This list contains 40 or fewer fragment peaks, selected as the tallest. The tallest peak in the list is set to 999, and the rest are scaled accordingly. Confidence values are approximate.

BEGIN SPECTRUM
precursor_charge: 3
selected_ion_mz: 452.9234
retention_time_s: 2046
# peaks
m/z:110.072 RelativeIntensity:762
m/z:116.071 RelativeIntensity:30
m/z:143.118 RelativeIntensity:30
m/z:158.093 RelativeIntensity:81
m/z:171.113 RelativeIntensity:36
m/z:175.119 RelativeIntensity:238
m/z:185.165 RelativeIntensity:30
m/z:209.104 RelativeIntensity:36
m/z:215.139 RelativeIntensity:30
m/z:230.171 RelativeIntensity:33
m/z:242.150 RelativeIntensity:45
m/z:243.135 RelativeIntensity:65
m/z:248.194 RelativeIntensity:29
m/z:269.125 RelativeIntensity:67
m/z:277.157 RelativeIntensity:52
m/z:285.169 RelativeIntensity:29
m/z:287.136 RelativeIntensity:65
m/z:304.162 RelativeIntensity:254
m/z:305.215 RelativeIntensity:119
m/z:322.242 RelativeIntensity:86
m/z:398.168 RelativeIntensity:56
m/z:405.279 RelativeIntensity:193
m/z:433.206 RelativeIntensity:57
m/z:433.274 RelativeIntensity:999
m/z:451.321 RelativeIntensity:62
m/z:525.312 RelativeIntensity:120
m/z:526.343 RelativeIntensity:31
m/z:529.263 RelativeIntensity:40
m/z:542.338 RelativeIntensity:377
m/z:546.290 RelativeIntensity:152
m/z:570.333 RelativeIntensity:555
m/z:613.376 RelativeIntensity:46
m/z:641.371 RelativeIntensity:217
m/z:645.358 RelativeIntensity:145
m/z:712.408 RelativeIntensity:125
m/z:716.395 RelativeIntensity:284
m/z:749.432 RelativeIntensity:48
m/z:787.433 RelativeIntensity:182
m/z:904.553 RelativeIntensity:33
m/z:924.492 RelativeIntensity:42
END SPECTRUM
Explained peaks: 175.119: y(1) +R; 304.162: y(2) +E; 433.206: y(3) +E; 546.290: y(4) +L; 645.358: y(5) +V; 716.395: y(6) +A; 787.433: y(7) +A; 924.492: y(8) +H; 433.274: b(1) +[+304.2071]-Q; 570.333: b(2) +H; 641.371: b(3) +A; 712.408: b(4) +A; 158.093: y(1)-NH3; 287.136: y(2)-NH3; 529.263: y(4)-NH3; 277.157: b(2)-NH3^2; 405.279: a(1); 542.338: a(2); 613.376: a(3); 143.118: internal AV-CO; 171.113: internal AV; 209.104: internal HA; 215.139: internal LE-CO; 242.150: internal AAV; 243.135: internal LE; 110.072: Imm-H; 305.215: whole tag
Hits:
1. [+304.2071]-QHAAVLEER (prob. 0.99)
Modifications: a TMTpro tag on the N-terminus | Mass error: +0.1 ppm | Bond coverage: 8 of 8 | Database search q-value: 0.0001 | From protein: Bifunctional 3'-phosphoadenosine 5'-phosphosulfate synthase 2 (Papss2, O88428) | Location: 467-475 | Neutral mass: 1355.748 Da | Residues the ladder does not order: none

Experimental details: Species of origin: Mus musculus. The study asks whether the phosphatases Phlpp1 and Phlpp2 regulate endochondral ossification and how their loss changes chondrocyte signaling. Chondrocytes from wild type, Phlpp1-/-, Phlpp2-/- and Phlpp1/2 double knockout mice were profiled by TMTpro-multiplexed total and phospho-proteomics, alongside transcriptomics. Sample details: material: chondrocytes; extract: total protein (unenriched); fraction: 04. Proteolysis: trypsin. Spectrometer: Orbitrap Fusion Lumos.